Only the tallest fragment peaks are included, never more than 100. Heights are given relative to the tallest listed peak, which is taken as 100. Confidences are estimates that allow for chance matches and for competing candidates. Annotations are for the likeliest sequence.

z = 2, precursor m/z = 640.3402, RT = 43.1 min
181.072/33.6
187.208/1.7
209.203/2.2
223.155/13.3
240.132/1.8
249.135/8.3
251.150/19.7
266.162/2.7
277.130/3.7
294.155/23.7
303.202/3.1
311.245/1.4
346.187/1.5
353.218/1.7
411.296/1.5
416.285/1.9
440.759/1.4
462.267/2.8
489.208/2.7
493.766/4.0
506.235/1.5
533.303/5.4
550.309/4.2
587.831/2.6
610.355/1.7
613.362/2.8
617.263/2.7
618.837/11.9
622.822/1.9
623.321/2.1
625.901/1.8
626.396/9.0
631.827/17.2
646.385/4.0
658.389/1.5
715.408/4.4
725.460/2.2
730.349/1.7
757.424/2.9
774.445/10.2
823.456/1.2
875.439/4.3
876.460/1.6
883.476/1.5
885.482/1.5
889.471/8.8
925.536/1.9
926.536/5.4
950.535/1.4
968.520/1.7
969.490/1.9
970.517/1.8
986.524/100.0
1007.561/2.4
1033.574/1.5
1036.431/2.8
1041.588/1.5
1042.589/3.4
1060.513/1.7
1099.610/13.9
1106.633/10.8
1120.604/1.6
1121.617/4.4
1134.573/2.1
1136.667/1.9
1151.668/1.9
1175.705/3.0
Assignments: 181.072 = b1; 266.162 = a2; 294.155 = b2; 462.267 = y4; 493.766 = y9 2+; 506.235 = b4; 533.303 = y5; 550.309 = y10 2+; 617.263 = b5-NH3; 631.827 = precursor-NH3 2+; 646.385 = y6; 730.349 = b6-NH3; 757.424 = y7-NH3; 774.445 = y7; 889.471 = y8; 968.520 = y9-H2O; 969.490 = y9-NH3; 986.524 = y9; 1099.610 = y10
Proposed peptides:
#1 (carb)-HLPDQLASVTR - high, 99%
Modified residues: carbamylation on the N-terminus
Chemical formula: C54H90N18O18
Theoretical neutral mass: 1278.6680 Da
Error: -1.7 ppm
Intensity explained: 59%
Bonds covered: 7 of 10
Taxon: Homo sapiens
Observed mass: 1278.666 Da

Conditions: The origin of the sample is Homo sapiens. Sample conditions: strain: BT-474; material: cultured breast cancer cells; extract: full proteome, hydrophilic strong anion exchange fractionation; fraction: 5. Enzymatic digestion was performed using trypsin. The data were collected using HCD fragmentation.